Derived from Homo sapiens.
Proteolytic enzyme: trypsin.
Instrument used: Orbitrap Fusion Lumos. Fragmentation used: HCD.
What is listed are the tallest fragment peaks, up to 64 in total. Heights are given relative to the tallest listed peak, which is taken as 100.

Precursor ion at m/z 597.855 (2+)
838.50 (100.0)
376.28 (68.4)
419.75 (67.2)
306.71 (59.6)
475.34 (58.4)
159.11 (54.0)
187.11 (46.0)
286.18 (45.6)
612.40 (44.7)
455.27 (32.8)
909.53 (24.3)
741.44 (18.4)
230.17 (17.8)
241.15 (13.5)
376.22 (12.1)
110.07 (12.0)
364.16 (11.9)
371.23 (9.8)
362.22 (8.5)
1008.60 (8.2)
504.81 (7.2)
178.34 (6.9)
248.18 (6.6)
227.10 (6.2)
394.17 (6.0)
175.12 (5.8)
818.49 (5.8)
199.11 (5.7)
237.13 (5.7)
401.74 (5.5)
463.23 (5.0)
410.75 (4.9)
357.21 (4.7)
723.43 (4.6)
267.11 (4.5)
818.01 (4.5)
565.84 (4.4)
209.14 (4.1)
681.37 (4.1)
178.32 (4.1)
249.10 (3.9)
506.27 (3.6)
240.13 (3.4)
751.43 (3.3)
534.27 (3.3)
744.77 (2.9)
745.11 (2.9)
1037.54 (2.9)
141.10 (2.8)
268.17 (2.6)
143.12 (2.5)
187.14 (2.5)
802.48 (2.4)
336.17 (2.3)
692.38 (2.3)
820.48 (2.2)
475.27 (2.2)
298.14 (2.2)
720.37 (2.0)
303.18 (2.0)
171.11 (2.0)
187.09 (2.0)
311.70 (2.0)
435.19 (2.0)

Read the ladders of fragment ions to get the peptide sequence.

A neutral mass of 1193.695 Da follows from the precursor at m/z 597.855 with charge 2+.

y ladder (C-terminus first), start = water + proton (19.018):
y1 376.28: +357.26 = K(+229.16)
y2 475.34: +99.06 = V
y3 612.40: +137.06 = H
y4 741.44: +129.04 = E
y5 838.50: +97.06 = P
y6 909.53: +71.03 = A
y7 1008.60: +99.07 = V
Spacing between the final y ion and MH+: 186.10 = tentatively S + V, order unknown

The b series goes from the N-terminus, and its starting value is a proton (1.007):
b2 187.11: +186.10 = tentatively S + V, order unknown
b3 286.18: +99.07 = V
b4 357.21: +71.03 = A
b? 720.37: +363.16 = a stretch of undetermined residues
The whole peptide (MH+ - H2O) lies 456.32 above the last b ion, matching tentatively K(+229.16) + V, order unknown

Combined: [186.10]VAPEHVK[TMT6plex]. These steps give only the mass of each gap.

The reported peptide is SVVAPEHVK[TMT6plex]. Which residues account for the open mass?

186.10 Da is SV, whose residues add up to 186.100.
Whole peptide: calculated 1193.697 Da, measured 1193.695.

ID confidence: secure
Ion assignments: imm. H at 110.07, internal-VA-CO at 143.12, a2 at 159.11, internal-VA at 171.11, b2 at 187.11, internal-PE-CO at 199.11, internal-HV-CO at 209.14, internal-PE at 227.10, cleaved tag at 230.17, internal-HV at 237.13, internal-EH-H2O at 249.10, internal-EH at 267.11, b3-H2O at 268.17, b3 at 286.18, internal-APE at 298.14, b4 at 357.21, y4-H2O(2+) at 362.22, internal-PEH at 364.16, y4(2+) at 371.23, y1 at 376.28, y5-H2O(2+) at 410.75, y5(2+) at 419.75, y6(2+) at 455.27, internal-PEHV at 463.23, y2 at 475.34, y7(2+) at 504.81, y3 at 612.40, b7 at 720.37, y4-H2O at 723.43, y4 at 741.44, y5-H2O at 820.48, y5 at 838.50, y6 at 909.53, y7 at 1008.60